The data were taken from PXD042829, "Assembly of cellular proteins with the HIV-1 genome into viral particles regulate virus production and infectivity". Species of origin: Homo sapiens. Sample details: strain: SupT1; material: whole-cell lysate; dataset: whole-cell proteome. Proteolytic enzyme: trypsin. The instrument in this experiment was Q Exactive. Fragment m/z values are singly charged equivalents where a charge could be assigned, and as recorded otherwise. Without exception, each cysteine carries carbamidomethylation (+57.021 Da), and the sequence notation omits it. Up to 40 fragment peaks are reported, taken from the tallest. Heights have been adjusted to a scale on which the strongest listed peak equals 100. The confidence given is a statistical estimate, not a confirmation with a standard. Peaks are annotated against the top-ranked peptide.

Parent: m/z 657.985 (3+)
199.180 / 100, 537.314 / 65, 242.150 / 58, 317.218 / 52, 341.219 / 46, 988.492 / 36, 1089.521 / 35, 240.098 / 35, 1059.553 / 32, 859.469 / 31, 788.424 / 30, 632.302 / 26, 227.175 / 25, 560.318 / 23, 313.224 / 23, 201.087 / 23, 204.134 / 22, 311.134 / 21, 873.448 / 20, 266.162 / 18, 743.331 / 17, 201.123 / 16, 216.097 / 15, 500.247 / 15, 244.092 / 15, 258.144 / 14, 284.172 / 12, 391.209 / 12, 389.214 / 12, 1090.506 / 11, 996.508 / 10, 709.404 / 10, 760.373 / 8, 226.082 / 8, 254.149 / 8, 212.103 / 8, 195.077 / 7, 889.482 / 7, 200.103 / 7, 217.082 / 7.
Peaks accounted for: 284.172 -> y2, 537.314 -> y5, 709.404 -> y7, 996.508 -> y10, 266.162 -> y2-H2O
ID: VSQTETGSWSAETAPGVHK (confidence 60%)